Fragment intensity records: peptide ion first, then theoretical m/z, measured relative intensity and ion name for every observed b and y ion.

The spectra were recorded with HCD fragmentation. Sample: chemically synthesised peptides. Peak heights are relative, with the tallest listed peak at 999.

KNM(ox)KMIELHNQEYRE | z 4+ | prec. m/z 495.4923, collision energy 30
148.060 214 y1
259.641 71 b4++
304.162 119 y2
325.162 166 b5++
362.667 71 y5++
381.200 71 b9+++
381.704 48 b6++
390.181 166 b3
419.214 238 b10+++
419.688 166 y6++
444.218 71 y10+++
446.225 71 b7++
461.901 71 b11+++
467.225 928 y3
487.898 48 y11+++
488.218 690 y7++
502.767 71 b8++
504.915 48 b12+++
518.276 309 b4
530.596 24 y12+++
544.760 595 y8++
571.296 333 b9++
579.608 119 y13+++
596.267 928 y4
609.281 904 y9++
611.303 48 b14+++
617.622 404 y14+++
628.318 143 b10++
649.316 95 b5
665.823 999 y10++
692.347 48 b11++
724.326 452 y5
731.343 380 y11++
795.391 95 y12++
838.369 523 y6
975.428 119 y7

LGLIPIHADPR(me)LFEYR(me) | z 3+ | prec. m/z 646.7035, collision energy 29
171.113 20 b2
189.135 10 y1
284.197 130 b3
352.198 60 y2
397.281 20 b4
504.785 999 y7++
666.346 20 y10++
722.888 10 y11++
744.477 10 b7
771.415 390 y12++
827.957 20 y13++
913.010 10 y15++
930.541 150 b9
1008.562 20 y7

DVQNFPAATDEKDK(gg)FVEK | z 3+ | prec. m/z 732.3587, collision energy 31
147.113 50 y1
215.103 150 b2
276.155 90 y2
343.161 90 b3
375.224 50 y3
457.204 60 b4
522.292 30 y4
568.801 40 y8++
604.273 50 b5
626.314 20 y9++
676.838 60 y10++
712.357 120 y11++
747.875 110 y12++
764.430 70 y5
796.402 999 y13++
869.936 230 y14++
879.457 50 y6
926.957 140 y15++
990.987 40 y16++
1007.552 30 y7
1136.595 40 y8
1251.622 50 y9
1352.669 40 y10
1423.706 20 y11
1494.743 10 y12
1591.796 40 y13

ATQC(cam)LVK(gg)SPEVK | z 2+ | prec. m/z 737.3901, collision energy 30
147.113 180 y1
173.092 90 b2
246.181 250 y2
301.151 110 b3
450.761 40 y7++
461.181 210 b4
472.277 619 y4
559.309 919 y5
574.265 190 b5
587.318 70 y9++
651.348 100 y10++
673.334 90 b6
701.872 80 y11++
801.446 999 y6
900.515 879 y7
915.472 110 b7
1002.504 60 b8
1013.599 619 y8
1173.630 669 y9
1301.688 60 y10

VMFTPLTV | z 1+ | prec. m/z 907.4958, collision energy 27
219.134 140 y2
231.116 170 b2
332.218 30 y3
378.185 140 b3
429.271 999 y4
479.232 180 b4
530.318 180 y5
576.285 50 b5
677.387 20 y6
689.369 80 b6
790.417 50 b7

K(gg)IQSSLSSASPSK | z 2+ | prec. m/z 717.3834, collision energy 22
147.113 30 y1
331.198 340 y3
356.229 529 b2
418.230 220 y4
484.288 320 b3
489.267 50 y5
571.320 100 b4
576.299 110 y6
658.352 80 b5
663.331 210 y7
771.436 110 b6
776.415 130 y8
858.468 60 b7
863.447 170 y9
945.500 20 b8
950.479 460 y10
1016.537 150 b9
1078.537 999 y11
1103.569 300 b10
1191.622 70 y12
1287.654 30 b12

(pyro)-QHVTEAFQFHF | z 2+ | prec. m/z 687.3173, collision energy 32
249.098 999 b2
303.145 280 y2
348.167 280 b3
449.214 110 b4
450.214 100 y3
578.272 100 y4
604.778 10 b10++
649.294 80 b6
725.341 50 y5
796.378 90 y6
924.421 30 b8
925.420 60 y7
1026.468 120 y8
1071.489 10 b9
1125.536 40 y9

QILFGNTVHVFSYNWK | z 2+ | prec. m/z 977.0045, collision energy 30
147.113 272 y1
242.150 999 b2
333.192 506 y2
355.234 493 b3
447.235 363 y3
502.302 65 b4
610.298 221 y4
697.330 454 y5
726.357 65 y12++
799.891 221 y13++
844.399 779 y6
856.433 311 y14++
943.467 402 y7
1010.542 65 b9
1080.526 636 y8
1179.595 182 y9
1280.642 169 y10
1394.685 52 y11
1451.707 337 y12
1598.775 195 y13
1711.859 65 y14

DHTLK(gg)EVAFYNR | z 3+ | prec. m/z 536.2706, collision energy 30
175.119 60 y1
253.093 250 b2
289.162 70 y2
300.150 70 y4++
354.141 110 b3
355.185 40 b5++
419.706 80 b6++
452.225 310 y3
467.225 90 b4
469.241 40 b7++
570.793 30 y8++
599.294 729 y4
670.331 999 y5
709.363 70 b5
769.399 230 y6
838.405 140 b6
898.442 130 y7
937.474 20 b7

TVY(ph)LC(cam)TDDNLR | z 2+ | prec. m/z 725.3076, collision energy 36
175.119 430 y1
201.123 699 b2
288.203 90 y2
402.246 539 y3
444.153 859 b3
517.273 450 y4
557.237 40 b4
632.300 250 y5
733.348 529 y6
893.378 999 y7
1006.462 779 y8
1249.492 769 y9

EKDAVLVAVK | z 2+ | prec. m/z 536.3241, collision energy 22
317.218 250 y3
471.803 500 y9++
529.371 500 y5
814.503 999 y8